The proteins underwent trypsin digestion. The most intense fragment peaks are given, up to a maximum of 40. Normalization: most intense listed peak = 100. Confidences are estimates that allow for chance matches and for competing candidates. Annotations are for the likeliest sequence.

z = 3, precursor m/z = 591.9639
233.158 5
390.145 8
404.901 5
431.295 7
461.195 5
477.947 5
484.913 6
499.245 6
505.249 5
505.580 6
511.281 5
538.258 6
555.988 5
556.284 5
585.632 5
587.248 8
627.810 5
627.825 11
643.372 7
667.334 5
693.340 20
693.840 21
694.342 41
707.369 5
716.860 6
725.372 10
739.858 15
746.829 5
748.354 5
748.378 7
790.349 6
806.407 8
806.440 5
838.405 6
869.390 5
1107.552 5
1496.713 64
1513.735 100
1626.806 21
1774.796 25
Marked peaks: 431.295: y4, 707.369: y6 +M(+15.99)E, 806.440: y7 +V, 1107.552: y10 +SDV, 627.825: y11²⁺ +F, 693.340: y12²⁺ +M, 1513.735: y13 +Q, 505.249: y13³⁺, 1626.806: y14 +I, 667.334: b5, 869.390: b7 +SD, 643.372: y6-CH4SO, 1496.713: y13-NH3, 748.378: y13-H2O²⁺, 505.580: y13³⁺ iso1, 693.840: y12²⁺ iso1
Match: FIQMFSDVVM(+15.99)EVGKK, probability 99%
Modifications: oxidation on M10 | Chemical formula: C80H128N18O23S2 | Calculated monoisotopic mass: 1772.8841 Da | Error: -8.0 ppm | Backbone bonds with an ion: 9 of 14 | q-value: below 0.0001 | Neutral mass: 1772.870 Da | Residues the ladder does not order: S6-D7, M10-E11, V12-K15